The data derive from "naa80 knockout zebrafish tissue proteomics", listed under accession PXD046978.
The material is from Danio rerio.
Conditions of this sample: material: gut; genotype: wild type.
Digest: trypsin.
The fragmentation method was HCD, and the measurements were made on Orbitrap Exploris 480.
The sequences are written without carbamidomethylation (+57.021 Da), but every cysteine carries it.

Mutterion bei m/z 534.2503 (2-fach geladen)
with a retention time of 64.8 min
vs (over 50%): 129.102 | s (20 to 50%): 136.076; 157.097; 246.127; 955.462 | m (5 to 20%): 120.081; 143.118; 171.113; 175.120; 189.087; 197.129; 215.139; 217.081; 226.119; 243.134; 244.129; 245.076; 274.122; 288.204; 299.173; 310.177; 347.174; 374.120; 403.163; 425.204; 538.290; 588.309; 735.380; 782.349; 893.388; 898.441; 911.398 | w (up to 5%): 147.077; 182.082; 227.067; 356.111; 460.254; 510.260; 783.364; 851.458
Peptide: GVEDELDKY, probability 99%
Modifications: none
Calculated mass: 1066.4819 Da
Precursor mass error: +3.9 ppm
Intensity explained: 54%
Bond coverage: 6 of 8
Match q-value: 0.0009
From protein: Tropomyosin 2 (beta) (tpm2, A0A0R4IM99)
Organism: Danio rerio
Order taken from the database: G1-V2, D4-E5
Peaks accounted for: a2 at 129.102 | imm. Y at 136.076 | b2 at 157.097 | y1 at 182.082 | EL-CO internal at 215.139 | ED-CO internal at 217.081 | ED-H2O internal at 227.067 | EL internal at 243.134 | DK internal at 244.129 | ED internal at 245.076 | y2 at 310.177 | EDE-H2O internal at 356.111 | EDE internal at 374.120 | y3 at 425.204 | y4 at 538.290 | y6 at 782.349 | y7-H2O at 893.388 | y7 at 911.398